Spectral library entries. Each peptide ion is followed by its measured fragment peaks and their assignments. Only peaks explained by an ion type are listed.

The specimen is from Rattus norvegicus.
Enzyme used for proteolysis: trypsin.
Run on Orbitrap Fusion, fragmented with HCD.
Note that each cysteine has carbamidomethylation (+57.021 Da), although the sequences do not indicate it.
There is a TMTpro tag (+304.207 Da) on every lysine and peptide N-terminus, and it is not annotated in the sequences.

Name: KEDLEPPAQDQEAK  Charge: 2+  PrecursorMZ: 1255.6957
305.214 36 whole tag
412.184 6 int(PAQD)
451.320 90 y1
509.236 22 int(PPAQD)
522.357 66 y2
651.399 26 y3
709.520 9 a1
737.516 52 b1
761.446 7 y4-H2O
762.428 9 y4-NH3
779.458 47 y4
866.559 13 b2
894.484 18 y5
981.585 93 b3
1022.541 7 y6
1066.675 10 a4
1093.582 9 y7
1094.669 30 b4
1190.632 13 y8
1191.638 16 y8 isotope
1195.717 14 a5
1223.711 89 b5
1247.192 14 parent-NH3++
1287.684 82 y9
1288.687 100 y9 isotope
ID confidence: 99%

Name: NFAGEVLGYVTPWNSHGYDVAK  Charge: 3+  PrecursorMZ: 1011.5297
120.081 23 imm. F
136.076 32 imm. Y
159.092 8 imm. W
201.123 12 int(VT)
225.098 8 int(SH)
256.144 10 int(PW-CO)
284.139 11 int(PW)
305.214 41 whole tag
419.257 32 b1
451.320 100 y1
522.357 33 y2
547.304 12 y7++
566.325 19 b2
621.425 22 y3
637.362 23 b3
694.383 9 b4
736.453 16 y4
789.403 10 y11++
789.907 11 y11++ isotope
790.406 12 y11++ 2nd isotope
823.426 50 b5
899.515 14 y5
922.494 42 b6
956.536 33 y6
1035.577 23 b7
1092.600 20 b8
1093.601 26 y7
1255.663 12 b9
1354.729 10 b10
1455.781 7 b11
ID confidence: 99%

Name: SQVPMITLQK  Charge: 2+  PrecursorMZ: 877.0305
201.105 4 int(PM-CO)
229.101 6 int(PM)
305.215 25 whole tag
342.185 8 int(PMI)
364.251 4 a1
392.247 28 b1
443.232 8 int(PMIT)
451.320 50 y1
492.310 16 a2
502.295 12 b2-H2O
520.305 95 b2
556.315 3 int(PMITL)
561.368 5 y2-H2O
562.352 9 y2-NH3
579.379 31 y2
591.379 38 a3
619.373 100 b3
684.374 5 int(PMITLQ)
692.463 19 y3
793.510 27 y4
819.474 4 a5
847.466 12 b5
906.593 8 y5
960.550 15 b6
1061.596 8 b7
1134.687 47 y7
1156.675 4 b8-H2O
1174.681 4 b8
1233.757 4 y8
ID confidence: 99%